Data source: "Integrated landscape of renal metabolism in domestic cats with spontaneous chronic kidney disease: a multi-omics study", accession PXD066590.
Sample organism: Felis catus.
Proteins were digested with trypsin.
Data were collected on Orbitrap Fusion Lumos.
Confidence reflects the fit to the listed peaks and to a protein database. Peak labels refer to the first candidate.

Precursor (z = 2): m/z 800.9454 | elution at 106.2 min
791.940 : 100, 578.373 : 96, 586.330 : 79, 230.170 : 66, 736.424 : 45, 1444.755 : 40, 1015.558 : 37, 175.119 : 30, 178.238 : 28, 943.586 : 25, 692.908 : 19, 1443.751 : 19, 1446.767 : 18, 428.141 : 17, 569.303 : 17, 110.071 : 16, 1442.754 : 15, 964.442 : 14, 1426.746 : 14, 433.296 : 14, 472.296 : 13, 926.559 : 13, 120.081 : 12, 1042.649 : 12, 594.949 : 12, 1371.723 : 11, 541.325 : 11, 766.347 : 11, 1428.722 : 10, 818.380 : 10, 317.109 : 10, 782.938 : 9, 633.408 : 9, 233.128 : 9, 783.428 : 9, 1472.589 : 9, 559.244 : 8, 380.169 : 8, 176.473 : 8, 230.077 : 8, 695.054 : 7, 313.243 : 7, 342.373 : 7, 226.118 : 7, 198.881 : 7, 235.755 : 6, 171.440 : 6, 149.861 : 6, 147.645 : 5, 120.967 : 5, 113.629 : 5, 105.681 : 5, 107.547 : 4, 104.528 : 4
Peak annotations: {"y1 +R": 175.119, "y6": 586.330, "y7 +K[TMT6plex]": 943.586, "y7²⁺": 472.296, "y8 +V": 1042.649, "y9²⁺ +L": 578.373, "y12²⁺ +GGD": 692.908, "y13²⁺ +S": 736.424, "b8": 1015.558, "y6-NH3": 569.303, "y7-NH3": 926.559, "b5-H2O": 428.141, "precursor-H2O²⁺": 791.940, "int(GGD)": 230.077, "int(SGGD)": 317.109, "tag ion": 230.170}
Match: ESGGDLVK[TMT6plex]PGGSLR (0.99)
Modifications: a TMT 6/10/11-plex tag on K8; Elemental formula: C65[13C]4H118N19[15N]O23; Calculated mass: 1599.8783 Da; Precursor error: -1.3 ppm; Bond coverage: 7 of 13; Measured neutral mass: 1599.876 Da